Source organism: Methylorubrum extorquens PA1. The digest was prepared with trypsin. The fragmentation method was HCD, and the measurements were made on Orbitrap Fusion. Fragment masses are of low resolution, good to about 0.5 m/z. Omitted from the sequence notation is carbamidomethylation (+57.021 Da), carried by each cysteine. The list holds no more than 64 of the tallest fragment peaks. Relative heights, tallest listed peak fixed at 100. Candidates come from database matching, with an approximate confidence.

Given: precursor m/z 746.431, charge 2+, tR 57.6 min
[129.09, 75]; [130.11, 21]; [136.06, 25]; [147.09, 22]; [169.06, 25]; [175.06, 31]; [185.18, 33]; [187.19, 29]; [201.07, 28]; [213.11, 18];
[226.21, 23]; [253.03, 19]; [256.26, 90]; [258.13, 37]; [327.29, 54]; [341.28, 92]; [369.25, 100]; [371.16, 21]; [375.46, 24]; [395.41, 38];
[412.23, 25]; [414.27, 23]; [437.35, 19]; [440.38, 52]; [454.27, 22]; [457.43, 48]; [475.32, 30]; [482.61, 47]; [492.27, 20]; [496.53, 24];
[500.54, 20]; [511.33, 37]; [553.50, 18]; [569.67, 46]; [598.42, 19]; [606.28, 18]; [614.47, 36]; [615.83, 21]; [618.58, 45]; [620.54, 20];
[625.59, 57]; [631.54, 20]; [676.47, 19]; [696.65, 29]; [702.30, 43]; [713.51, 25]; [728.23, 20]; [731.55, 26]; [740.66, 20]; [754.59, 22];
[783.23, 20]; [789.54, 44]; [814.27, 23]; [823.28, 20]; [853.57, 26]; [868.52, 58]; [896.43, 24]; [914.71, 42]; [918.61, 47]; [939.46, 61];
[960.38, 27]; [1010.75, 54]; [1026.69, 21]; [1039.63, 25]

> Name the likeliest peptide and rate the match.
LAALIAAGDAPAPAAAK - very high

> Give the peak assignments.
mz,ion
147.09,y_1
457.43,y_5
625.59,y_7
696.65,y_8
868.52,y_10
939.46,y_11
1010.75,y_12
185.18,b_2
256.26,b_3
369.25,b_4
482.61,b_5
553.50,b_6
129.09,y_1-H2O

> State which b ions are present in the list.
b2, b3, b4, b5 and b6.

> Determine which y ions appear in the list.
y1, y5, y7, y8, y10, y11 and y12.